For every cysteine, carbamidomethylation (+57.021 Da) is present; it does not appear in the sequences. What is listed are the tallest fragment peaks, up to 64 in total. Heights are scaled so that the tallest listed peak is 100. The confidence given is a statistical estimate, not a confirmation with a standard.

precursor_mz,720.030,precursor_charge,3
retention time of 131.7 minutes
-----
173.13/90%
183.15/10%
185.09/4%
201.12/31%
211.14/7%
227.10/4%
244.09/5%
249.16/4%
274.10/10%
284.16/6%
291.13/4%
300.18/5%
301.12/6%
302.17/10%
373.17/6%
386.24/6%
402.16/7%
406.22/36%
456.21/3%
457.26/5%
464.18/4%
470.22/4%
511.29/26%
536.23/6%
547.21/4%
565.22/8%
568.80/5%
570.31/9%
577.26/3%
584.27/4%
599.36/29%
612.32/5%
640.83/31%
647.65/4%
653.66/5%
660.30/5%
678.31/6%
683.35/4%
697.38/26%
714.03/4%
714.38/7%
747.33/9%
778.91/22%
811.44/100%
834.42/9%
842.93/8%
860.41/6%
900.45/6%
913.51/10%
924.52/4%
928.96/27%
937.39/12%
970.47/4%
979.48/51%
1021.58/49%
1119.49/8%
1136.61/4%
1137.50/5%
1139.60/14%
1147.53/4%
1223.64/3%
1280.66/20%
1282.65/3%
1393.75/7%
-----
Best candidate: SLTGDQYLGSDPLPDGRPAAK
Estimated probability: 99%
Other contenders: none
Calculated mass: 2157.0702 Da | Matched intensity: 86% | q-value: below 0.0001 | Order not fixed by the main ion series: S1-L2, G16-R17, P18-K21
Fragment ions:
* 386.24 = y4
* 599.36 = y6
* 300.18 = y6++
* 714.38 = y7
* 811.44 = y8
* 406.22 = y8++
* 924.52 = y9
* 1021.58 = y10
* 511.29 = y10++
* 1136.61 = y11
* 568.80 = y11++
* 1223.64 = y12
* 612.32 = y12++
* 1280.66 = y13
* 640.83 = y13++
* 1393.75 = y14
* 697.38 = y14++
* 778.91 = y15++
* 842.93 = y16++
* 900.45 = y17++
* 928.96 = y18++
* 979.48 = y19++
* 201.12 = b2
* 302.17 = b3
* 1137.50 = b11
* 834.42 = y16-NH3++
* 970.47 = y19-H2O++
* 284.16 = b3-H2O
* 456.21 = b5-H2O
* 584.27 = b6-H2O
* 747.33 = b7-H2O
* 860.41 = b8-H2O
* 1119.49 = b11-H2O
* 173.13 = a2
* 714.03 = prec-H2O+++
* 183.15 = internal-PL-CO
* 211.14 = internal-PL
* 244.09 = internal-DQ
* 274.10 = internal-TGD
* 301.12 = internal-GDQ
* 373.17 = internal-LGSD
* 402.16 = internal-TGDQ
* 464.18 = internal-GDQY

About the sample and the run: Proteolysis was carried out with trypsin. Acquisition: HCD on Q Exactive.